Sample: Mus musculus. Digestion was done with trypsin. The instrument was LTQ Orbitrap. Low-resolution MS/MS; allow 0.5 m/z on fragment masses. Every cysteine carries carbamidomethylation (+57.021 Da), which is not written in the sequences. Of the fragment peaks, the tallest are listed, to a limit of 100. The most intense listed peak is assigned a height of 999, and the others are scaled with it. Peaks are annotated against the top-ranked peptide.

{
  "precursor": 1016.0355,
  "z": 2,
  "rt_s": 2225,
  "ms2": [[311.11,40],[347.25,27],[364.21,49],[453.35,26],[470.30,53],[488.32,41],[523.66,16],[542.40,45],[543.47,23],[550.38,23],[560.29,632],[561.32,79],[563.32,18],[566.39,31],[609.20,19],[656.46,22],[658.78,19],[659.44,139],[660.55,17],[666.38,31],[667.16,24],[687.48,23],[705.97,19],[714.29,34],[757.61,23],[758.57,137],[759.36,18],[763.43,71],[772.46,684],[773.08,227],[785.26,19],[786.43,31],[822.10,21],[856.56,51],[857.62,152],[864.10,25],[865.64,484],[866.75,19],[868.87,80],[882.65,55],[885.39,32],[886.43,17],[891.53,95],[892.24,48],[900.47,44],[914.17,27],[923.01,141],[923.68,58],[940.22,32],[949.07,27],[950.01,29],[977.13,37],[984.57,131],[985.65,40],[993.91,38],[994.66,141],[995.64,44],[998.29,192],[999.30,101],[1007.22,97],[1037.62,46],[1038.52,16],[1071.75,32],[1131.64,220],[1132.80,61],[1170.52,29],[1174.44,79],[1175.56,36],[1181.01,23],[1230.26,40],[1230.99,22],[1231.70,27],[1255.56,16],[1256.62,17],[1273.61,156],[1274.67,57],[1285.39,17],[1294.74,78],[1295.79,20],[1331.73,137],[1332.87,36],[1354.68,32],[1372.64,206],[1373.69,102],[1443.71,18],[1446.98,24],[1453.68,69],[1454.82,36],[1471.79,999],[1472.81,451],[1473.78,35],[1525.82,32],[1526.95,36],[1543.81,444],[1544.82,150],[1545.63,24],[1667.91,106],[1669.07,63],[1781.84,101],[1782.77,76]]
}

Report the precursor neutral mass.
Take the m/z, subtract 1.00728, multiply what remains by 2, and you get 2030.056 Da.

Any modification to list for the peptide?
Yes. To be listed: a heavy SILAC label on K19.

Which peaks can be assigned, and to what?
y3+ 364.21
y5+ 560.29
y6+ 659.44
y7+ 758.57
y8+ 857.62
y9+ 994.66
y10+ 1131.64
y10++ 566.39
y12+ 1331.73
y12++ 666.38
y13+ 1446.98
y14+ 1543.81
y14++ 772.46
y15++ 822.10
y16++ 865.64
y17++ 923.01
b5+ 488.32
b9+ 900.47
b10+ 1037.62
b11+ 1174.44
b12+ 1273.61
b13+ 1372.64
b14+ 1471.79
b16+ 1667.91
b17+ 1781.84
b17++ 891.53
y3-NH3+ 347.25
y5-H2O+ 542.40
y14-H2O+ 1525.82
y14-NH3+ 1526.95
b5-H2O+ 470.30
b12-H2O+ 1255.56
b13-H2O+ 1354.68
b14-H2O+ 1453.68
parent-H2O++ 1007.22
y5+ isotope 561.32
y6+ isotope 660.55
y9+ isotope 995.64
b10+ isotope 1038.52
y10+ isotope 1132.80
b11+ isotope 1175.56
b12+ isotope 1274.67
y12+ isotope 1332.87
b13+ isotope 1373.69
b14-H2O+ isotope 1454.82
b14+ isotope 1472.81
y14+ isotope 1544.82
b16+ isotope 1669.07
b17+ isotope 1782.77

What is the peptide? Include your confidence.
1. GEDSVPDTVHHVVVPVNPK(+6) (confident)

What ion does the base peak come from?
m/z: 1471.79 | Ion: b14+ | Description: the first 14 residues (GEDSVPDTVHHVVV), charge 1+

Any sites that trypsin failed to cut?
No.